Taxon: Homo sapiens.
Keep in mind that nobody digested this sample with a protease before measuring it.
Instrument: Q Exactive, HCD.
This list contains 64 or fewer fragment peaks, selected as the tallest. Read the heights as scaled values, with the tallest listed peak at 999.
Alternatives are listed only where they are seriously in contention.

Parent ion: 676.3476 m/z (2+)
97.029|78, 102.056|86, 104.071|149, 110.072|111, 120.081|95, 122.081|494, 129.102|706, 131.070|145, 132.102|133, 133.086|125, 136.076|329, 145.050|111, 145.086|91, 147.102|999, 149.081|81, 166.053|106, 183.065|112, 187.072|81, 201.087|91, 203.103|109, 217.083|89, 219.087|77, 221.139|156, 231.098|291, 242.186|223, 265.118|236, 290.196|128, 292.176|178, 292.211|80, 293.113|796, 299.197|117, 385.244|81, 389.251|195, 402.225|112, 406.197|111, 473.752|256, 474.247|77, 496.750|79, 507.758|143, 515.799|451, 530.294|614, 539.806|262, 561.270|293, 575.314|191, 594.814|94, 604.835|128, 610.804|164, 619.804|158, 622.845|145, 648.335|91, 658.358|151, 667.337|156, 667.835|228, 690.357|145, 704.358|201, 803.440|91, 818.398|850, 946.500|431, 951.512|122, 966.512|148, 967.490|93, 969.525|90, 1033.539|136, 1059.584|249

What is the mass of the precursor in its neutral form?
With 1.00728 as the proton mass, (m/z − 1.00728) × 2 = 1350.681 Da.

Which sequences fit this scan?
YEIKNEADRTL, 0.99

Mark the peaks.
132.102: y1+
389.251: y3+
575.314: y5+
704.358: y6+
818.398: y7+
946.500: y8+
473.752: y8++
1059.584: y9+
530.294: y9++
594.814: y10++
293.113: b2+
406.197: b3+
648.335: b5+
610.804: b10++
265.118: a2+
667.337: p-H2O++
667.835: p-NH3++
102.056: immonium E
136.076: immonium Y

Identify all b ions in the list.
b2, b3, b5 and b10.